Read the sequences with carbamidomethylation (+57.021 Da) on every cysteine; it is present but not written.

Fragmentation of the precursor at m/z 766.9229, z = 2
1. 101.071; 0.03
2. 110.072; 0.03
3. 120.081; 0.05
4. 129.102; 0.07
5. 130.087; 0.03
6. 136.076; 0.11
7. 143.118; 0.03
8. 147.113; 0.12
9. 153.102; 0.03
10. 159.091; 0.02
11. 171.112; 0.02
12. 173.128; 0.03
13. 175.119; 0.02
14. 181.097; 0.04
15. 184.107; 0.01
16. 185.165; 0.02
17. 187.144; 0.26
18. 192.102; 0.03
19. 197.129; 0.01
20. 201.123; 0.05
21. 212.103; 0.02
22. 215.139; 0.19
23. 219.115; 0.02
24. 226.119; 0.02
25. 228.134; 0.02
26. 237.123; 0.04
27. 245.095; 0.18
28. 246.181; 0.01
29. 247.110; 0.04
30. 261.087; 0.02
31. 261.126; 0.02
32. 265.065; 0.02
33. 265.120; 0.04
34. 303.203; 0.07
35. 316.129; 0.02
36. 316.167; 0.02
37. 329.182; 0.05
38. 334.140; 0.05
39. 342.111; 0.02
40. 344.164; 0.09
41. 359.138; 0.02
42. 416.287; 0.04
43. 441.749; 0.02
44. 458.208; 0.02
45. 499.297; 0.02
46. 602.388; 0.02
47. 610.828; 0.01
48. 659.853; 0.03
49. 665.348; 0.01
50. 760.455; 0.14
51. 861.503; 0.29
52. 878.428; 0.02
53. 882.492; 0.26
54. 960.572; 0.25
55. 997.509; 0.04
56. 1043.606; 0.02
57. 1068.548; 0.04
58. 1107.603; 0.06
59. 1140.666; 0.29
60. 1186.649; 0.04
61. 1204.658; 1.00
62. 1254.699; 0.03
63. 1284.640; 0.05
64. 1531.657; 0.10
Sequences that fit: {"TLNPM(ox)VTGTSVLGVK": 0.95, "TLNP(ox)MVTGTSVLGVK": 0.05}
Modified residues: oxidation on M5 | Chemical formula: C66H117N17O22S | Calculated mass: 1531.8280 Da | Precursor mass error: +2.1 ppm | Explained intensity: 75% | Bonds covered: 11 of 14 | Protein match: Proteasome subunit beta (psmb4, A8E7N8) | Protein's organism: Danio rerio | Specificity: one end was not made by the enzyme
Ions assigned, taking the likeliest candidate:
y1 +K	147.113
y2 +V	246.181
y3 +G	303.203
y4 +L	416.287
y6 +SV	602.388
y8 +GT	760.455
y9 +T	861.503
y10 +V	960.572
y11 +M(ox)	1107.603
y12 +P	1204.658
y13^2 +N	659.853
b2 +TL	215.139
b3 +N	329.182
y1-H2O	129.102
y1-NH3	130.087
y11-CH4SO	1043.606
y12-CH4SO	1140.666
y12-H2O	1186.649
y13-CH4SO	1254.699
b2-H2O	197.129
a2	187.144
internal-LG-CO	143.118
internal-LG	171.112
internal-VT-CO	173.128
internal-NP-CO	184.107
internal-VT	201.123
internal-NP	212.103
internal-M(ox)V-CO	219.115
internal-LN	228.134
internal-PM(ox)	245.095
internal-M(ox)V	247.110
internal-PM(ox)V	344.164
internal-NPM(ox)	359.138
internal-NPM(ox)V	458.208

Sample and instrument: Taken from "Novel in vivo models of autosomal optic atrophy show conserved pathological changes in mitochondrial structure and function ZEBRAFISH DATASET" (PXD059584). Species: Danio rerio. Experimental condition: material: larval heads. For digestion, trypsin was used. The mass spectrometer used for acquisition was Q Exactive. Where isotope peaks gave a fragment's charge, it was converted to its singly charged m/z.